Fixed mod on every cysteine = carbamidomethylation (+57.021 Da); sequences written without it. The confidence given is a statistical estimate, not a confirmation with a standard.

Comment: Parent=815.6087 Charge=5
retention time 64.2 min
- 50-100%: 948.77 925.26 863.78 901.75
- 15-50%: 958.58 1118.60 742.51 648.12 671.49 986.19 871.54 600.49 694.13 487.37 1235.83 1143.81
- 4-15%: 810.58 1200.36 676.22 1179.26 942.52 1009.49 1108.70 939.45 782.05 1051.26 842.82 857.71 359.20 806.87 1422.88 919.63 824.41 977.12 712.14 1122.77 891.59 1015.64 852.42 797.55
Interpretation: NMKLADDVDLERVANETHGHVGADLAALCSEAALQAIR, 90%
Molecular formula: C170H281N53O59S2
Share of listed intensity explained: 53%
Bond coverage: 11 of 37
Measured neutral mass: 4073.007 Da
Assignments:
* 359.20 = y3
* 487.37 = y4 or b4
* 600.49 = y5
* 671.49 = y6
* 742.51 = y7
* 797.55 = y23+++
* 863.78 = b24+++
* 871.54 = y8
* 925.26 = b26+++
* 948.77 = b27+++
* 958.58 = y9
* 1118.60 = y10

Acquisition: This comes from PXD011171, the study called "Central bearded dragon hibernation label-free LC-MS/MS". Material from Pogona vitticeps was analysed. Digestion protease: trypsin. Analysis was carried out on Orbitrap Fusion Lumos. Fragment m/z values are accurate only to about 0.5.